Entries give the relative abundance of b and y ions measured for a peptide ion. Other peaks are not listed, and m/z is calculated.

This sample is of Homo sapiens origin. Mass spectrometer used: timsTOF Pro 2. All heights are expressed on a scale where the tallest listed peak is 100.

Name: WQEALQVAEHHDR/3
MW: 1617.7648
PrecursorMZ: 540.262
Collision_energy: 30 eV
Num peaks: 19
382.68 53 y(6)++
427.20 56 y(3)
432.21 48 y(7)++
444.19 49 b(3)
496.24 66 y(8)++
552.78 49 y(9)++
564.26 100 y(4)
588.30 52 y(10)++
628.31 50 b(5)
652.82 68 y(11)++
693.31 14 y(5)
716.85 56 y(12)++
756.37 30 b(6)
764.34 58 y(6)
855.44 48 b(7)
863.41 30 y(7)
1055.52 28 b(9)
1104.55 28 y(9)
1175.59 24 y(10)

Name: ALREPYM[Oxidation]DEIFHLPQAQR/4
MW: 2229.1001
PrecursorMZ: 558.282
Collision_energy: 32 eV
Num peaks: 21
341.23 35 b(3)
374.21 54 y(3)
425.24 34 y(7)++
470.27 18 b(4)
498.77 76 y(8)++
502.27 54 y(4)
555.31 89 y(9)++
567.32 55 b(5)
599.33 96 y(5)
617.79 82 b(10)++
619.84 56 y(10)++
677.35 42 y(11)++
712.41 40 y(6)
730.39 100 b(6)
750.87 55 y(12)++
832.40 16 y(13)++
849.47 41 y(7)
877.42 57 b(7)
992.45 22 b(8)
996.54 27 y(8)
1121.49 26 b(9)

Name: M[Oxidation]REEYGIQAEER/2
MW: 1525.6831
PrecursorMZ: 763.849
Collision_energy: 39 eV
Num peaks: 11
433.19 50 b(3)
504.24 40 y(4)
632.30 33 y(5)
725.29 73 b(5)
802.41 53 y(7)
895.40 51 b(7)
965.47 100 y(8)
1094.49 39 b(9)
1094.51 53 y(9)
1223.54 56 b(10)
1352.58 18 b(11)

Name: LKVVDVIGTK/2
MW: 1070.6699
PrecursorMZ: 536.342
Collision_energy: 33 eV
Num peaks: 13
242.19 38 b(2)
305.18 15 y(3)
341.25 23 b(3)
418.27 14 y(4)
440.32 12 b(4)
517.33 11 y(5)
555.35 10 b(5)
632.36 19 y(6)
654.42 16 b(6)
731.43 46 y(7)
824.52 15 b(8)
830.50 100 y(8)
958.59 14 y(9)

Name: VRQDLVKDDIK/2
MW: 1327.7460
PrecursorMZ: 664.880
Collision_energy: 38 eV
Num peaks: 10
260.20 22 y(2)
499.26 44 b(4)
612.35 100 b(5)
618.35 41 y(5)
711.41 24 b(6)
717.41 59 y(6)
839.51 7 b(7)
954.54 33 b(8)
1069.56 41 b(9)
1182.65 37 b(10)

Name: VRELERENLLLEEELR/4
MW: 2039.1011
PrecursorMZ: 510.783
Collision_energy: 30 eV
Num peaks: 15
288.20 31 y(2)
385.22 11 b(3)
417.25 52 y(3)
513.77 68 b(8)++
546.29 31 y(4)
570.31 90 b(9)++
626.85 100 b(10)++
627.35 53 b(5)
675.33 75 y(5)
683.40 44 b(11)++
747.92 35 b(12)++
783.45 25 b(6)
788.41 44 y(6)
901.50 22 y(7)
912.49 28 b(7)

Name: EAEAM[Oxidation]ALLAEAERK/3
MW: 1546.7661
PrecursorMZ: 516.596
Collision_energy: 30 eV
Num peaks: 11
408.73 100 y(7)++
500.79 87 y(9)++
503.29 58 y(4)
574.31 92 y(10)++
619.24 97 b(6)
632.34 64 y(5)
703.37 90 y(6)
732.32 87 b(7)
816.46 92 y(7)
929.54 37 y(8)
1000.58 67 y(9)

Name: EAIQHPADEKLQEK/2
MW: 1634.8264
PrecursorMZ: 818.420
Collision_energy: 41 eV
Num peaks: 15
314.17 57 b(3)
404.21 42 y(3)
442.23 83 b(4)
517.30 99 y(4)
579.29 54 b(5)
645.39 98 y(5)
676.34 66 b(6)
747.38 24 b(7)
774.44 35 y(6)
960.50 56 y(8)
991.45 77 b(9)
1057.55 79 y(9)
1194.61 100 y(10)
1232.63 19 b(11)
1360.69 40 b(12)

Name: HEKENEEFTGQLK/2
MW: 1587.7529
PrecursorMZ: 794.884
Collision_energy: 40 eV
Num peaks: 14
260.20 79 y(2)
395.20 62 b(3)
546.32 64 y(5)
767.33 79 b(6)
822.44 84 y(7)
896.37 75 b(7)
951.48 95 y(8)
1065.52 34 y(9)
1144.49 34 b(9)
1194.56 87 y(10)
1322.66 68 y(11)
1329.57 100 b(11)
1442.65 57 b(12)
1451.70 70 y(12)

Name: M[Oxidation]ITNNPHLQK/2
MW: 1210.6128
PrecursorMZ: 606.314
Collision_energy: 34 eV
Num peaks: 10
275.17 73 y(2)
362.17 100 b(3)
388.26 70 y(3)
476.22 100 b(4)
525.31 35 y(4)
622.37 65 y(5)
736.41 69 y(6)
850.45 75 y(7)
937.46 77 b(8)
951.50 44 y(8)

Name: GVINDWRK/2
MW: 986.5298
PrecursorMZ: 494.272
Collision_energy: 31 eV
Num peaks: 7
303.21 14 y(2)
489.29 60 y(3)
604.32 35 y(4)
718.36 93 y(5)
831.45 100 y(6)
841.43 17 b(7)
930.52 28 y(7)

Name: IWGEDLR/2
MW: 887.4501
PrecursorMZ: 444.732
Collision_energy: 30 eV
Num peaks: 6
288.20 25 y(2)
300.17 41 b(2)
403.23 24 y(3)
532.27 46 y(4)
589.29 100 y(5)
775.37 99 y(6)

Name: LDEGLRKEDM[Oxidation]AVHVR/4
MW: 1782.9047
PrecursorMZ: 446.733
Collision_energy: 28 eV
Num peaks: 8
411.25 62 y(3)
415.18 26 b(4)
510.31 86 y(4)
581.35 53 y(5)
713.88 100 y(12)++
728.39 31 y(6)
778.40 44 y(13)++
972.46 45 y(8)